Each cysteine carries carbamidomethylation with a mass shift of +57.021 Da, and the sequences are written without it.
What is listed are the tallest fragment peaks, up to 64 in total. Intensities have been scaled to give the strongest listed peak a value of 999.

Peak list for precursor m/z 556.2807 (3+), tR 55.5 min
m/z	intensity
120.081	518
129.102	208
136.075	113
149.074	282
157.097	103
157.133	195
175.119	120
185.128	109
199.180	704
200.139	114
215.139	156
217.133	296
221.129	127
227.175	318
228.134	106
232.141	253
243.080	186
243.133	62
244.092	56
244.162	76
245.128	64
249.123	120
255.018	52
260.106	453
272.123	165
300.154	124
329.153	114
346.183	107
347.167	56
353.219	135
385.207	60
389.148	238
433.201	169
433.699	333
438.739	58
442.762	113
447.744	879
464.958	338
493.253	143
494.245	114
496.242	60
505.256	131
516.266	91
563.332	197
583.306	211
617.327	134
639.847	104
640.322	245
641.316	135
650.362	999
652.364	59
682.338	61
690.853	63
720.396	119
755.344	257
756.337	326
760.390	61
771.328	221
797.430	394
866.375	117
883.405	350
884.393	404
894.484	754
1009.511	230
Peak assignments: 244.162 [y2], 563.332 [y4], 650.362 [y5], 797.430 [y6], 894.484 [y7], 447.744 [y7^2+], 1009.511 [y8], 505.256 [y8^2+], 583.306 [y10^2+], 639.847 [y11^2+], 260.106 [b2], 389.148 [b3], 129.102 [y1-H2O], 438.739 [y7-H2O^2+], 243.080 [b2-NH3], 755.344 [b7-H2O], 157.097 [int. GV], 215.139 [int. EL-CO], 217.133 [int. PF-CO], 243.133 [int. EL], 245.128 [int. PF], 272.123 [int. GVD], 300.154 [int. ELG], 385.207 [int. LGVD], 120.081 [immonium F], 136.075 [immonium Y]
Sequences that fit:
  MQELGVDPFSYRPK [0.99]
PTMs: none | Molecular formula: C75H115N19O22S | Calculated mass: 1665.8185 Da | Precursor mass error: +1.1 ppm | Protein: Myogenic factor 6 (MYF6, P23409) | Protein positions: 157-170 | Protein's organism: Homo sapiens | Precursor neutral mass: 1665.820 Da

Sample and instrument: organism=Homo sapiens. Digestion: trypsin. Fragmentation by HCD.